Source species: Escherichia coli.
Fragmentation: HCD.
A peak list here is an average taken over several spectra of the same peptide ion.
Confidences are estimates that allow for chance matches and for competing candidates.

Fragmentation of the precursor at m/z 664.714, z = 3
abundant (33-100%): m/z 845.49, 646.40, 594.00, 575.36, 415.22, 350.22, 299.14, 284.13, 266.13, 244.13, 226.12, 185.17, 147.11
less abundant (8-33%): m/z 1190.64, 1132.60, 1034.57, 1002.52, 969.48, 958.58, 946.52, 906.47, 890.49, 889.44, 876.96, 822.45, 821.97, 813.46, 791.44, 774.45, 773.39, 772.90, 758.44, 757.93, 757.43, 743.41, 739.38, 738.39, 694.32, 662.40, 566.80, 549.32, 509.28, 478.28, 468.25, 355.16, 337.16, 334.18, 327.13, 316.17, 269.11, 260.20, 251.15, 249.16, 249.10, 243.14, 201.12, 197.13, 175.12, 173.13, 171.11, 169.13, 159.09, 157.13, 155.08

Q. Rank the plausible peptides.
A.
- VIHQALEDKIAQAPAFLK (near certain)

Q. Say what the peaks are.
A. y1 (147.11), y2 (260.20), y5 (575.36), y6 (646.40), y7 (774.45), y8 (845.49), y9 (958.58), y15²⁺ (821.97), y16³⁺ (594.00), b3 (350.22), b4 (478.28), b5 (549.32), b6 (662.40), b7 (791.44), b8 (906.47), b9 (1034.57), y7-NH3 (757.43), y15-NH3²⁺ (813.46), b9-NH3²⁺ (509.28), a2 (185.17), internal LE (243.14), internal DK (244.13), internal IH (251.15), internal HQ (266.13), internal PAF (316.17)